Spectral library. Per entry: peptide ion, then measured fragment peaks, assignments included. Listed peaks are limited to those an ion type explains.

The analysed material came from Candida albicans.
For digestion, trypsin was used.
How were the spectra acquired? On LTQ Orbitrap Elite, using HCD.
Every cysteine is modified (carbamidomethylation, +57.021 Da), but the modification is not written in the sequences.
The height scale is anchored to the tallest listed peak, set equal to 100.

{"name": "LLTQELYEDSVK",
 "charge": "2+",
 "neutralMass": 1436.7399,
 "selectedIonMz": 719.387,
 "data": [[129.103,100,"y1-H2O"],[101.072,43,"Q immonium"],[147.114,42,"y1"],[199.182,42,"a2"],[136.077,40,"Y immonium"],[130.087,22,"y1-NH3"],[227.177,21,"b2"],[740.351,16,"y6"],[982.470,14,"y8"],[1211.592,13,"y10"],[333.215,13,"y3"],[853.435,13,"y7"],[102.056,10,"E immonium"],[577.288,9,"y5"]]}
ID confidence: 90%

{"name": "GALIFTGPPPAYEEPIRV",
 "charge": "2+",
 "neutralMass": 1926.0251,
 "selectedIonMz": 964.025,
 "data": [[242.151,100,"b3"],[1267.676,89,"y11"],[1324.699,72,"y12"],[1425.748,50,"y13"],[1572.813,44,"y14"],[1170.622,35,"y10"],[634.341,30,"y11++"],[484.326,21,"y4"],[585.815,19,"y10++"],[1073.571,18,"y9"],[355.237,18,"b4"],[327.241,17,"a4"],[120.082,15,"F immonium"],[613.372,12,"y5"],[155.082,9,"internal-GP"],[199.181,7,"internal-LI-CO"],[742.411,7,"y6"],[905.481,6,"y7"],[127.088,6,"internal-GP-CO"],[136.077,6,"Y immonium"],[233.166,5,"internal-IF-CO"],[537.287,5,"y9++"],[249.124,5,"internal-FT"],[227.177,5,"internal-LI"],[261.160,5,"internal-IF"],[231.115,5,"internal-FT-H2O"],[214.156,4,"a3"],[642.360,4,"b7-H2O"],[1307.668,4,"y12-NH3"],[288.135,4,"internal-FTG-H2O"],[306.145,4,"internal-FTG"],[195.114,4,"internal-PP"],[129.067,4,"b2"]]}
ID confidence: 99%